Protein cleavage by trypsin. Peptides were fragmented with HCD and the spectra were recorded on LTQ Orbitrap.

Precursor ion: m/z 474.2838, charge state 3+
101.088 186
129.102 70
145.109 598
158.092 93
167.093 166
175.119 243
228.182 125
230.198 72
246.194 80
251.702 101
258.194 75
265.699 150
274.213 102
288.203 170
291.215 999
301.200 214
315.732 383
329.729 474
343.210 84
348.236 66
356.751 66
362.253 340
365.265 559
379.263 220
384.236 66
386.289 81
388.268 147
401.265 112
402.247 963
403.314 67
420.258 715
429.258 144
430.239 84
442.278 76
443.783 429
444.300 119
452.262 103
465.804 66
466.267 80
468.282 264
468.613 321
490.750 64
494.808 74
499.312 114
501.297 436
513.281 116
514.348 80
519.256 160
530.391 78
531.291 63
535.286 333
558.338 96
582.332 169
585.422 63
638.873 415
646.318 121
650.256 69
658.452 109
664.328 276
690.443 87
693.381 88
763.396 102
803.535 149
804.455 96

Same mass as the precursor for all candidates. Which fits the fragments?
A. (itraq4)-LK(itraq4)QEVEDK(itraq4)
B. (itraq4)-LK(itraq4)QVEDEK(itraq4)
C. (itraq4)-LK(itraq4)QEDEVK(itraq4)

B, sequence (itraq4)-LK(itraq4)QVEDEK(itraq4).

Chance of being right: 0.99
Fragment matches: 145.109: cleaved tag, 230.198: a1, 258.194: b1, 265.699: b2²⁺, 291.215: y1, 329.729: b3²⁺, 379.263: b4²⁺, 401.265: internal-K(itraq4)Q, 402.247: y2-H2O, 420.258: y2, 443.783: b5²⁺, 468.282: precursor-H2O³⁺, 468.613: precursor-NH3³⁺, 501.297: b6²⁺, 530.391: b2, 535.286: y3, 582.332: y7²⁺, 646.318: y4-H2O, 658.452: b3, 664.328: y4, 763.396: y5